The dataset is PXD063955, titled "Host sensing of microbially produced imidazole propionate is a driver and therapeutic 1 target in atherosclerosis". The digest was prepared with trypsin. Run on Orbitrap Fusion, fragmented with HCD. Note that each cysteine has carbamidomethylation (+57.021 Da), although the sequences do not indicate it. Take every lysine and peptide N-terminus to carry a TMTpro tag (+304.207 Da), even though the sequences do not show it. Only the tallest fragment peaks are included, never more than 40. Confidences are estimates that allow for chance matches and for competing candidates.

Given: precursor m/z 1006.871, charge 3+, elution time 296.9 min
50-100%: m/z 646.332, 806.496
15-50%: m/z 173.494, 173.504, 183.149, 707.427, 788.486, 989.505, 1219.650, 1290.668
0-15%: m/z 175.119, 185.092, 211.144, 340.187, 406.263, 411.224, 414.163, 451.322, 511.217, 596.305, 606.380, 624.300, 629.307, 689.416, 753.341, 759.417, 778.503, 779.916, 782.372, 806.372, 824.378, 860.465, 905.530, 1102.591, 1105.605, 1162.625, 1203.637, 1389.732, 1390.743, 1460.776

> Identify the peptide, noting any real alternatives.
TTVTVPSDGGPIEAVSTIETLPSWTR - 0.99

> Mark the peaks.
y1+ (175.119); int. PI-CO (183.149); int. PS (185.092); int. PI (211.144); int. PIE (340.187); b1+ (406.263); int. PIEA (411.224); int. PSDGG (414.163); int. PSDGGP (511.217); b3+ (606.380); y5-NH3+ (629.307); y5+ (646.332); b4-H2O+ (689.416); b4+ (707.427); y6+ (759.417); a5+ (778.503); b5-H2O+ (788.486); b5+ (806.496); y7+ (860.465); y8+ (989.505); y9+ (1102.591); b8+ (1105.605); b9+ (1162.625); y10+ (1203.637); b10+ (1219.650); y11+ (1290.668); y12+ (1389.732); y12+ isotope (1390.743); y13+ (1460.776)

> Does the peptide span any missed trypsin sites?
It has none.

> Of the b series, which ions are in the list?
b1, b3, b4, b5, b8, b9 and b10.

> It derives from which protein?
Rac GTPase-activating protein 1 (Racgap1, Q9WVM1), residues 220 to 245.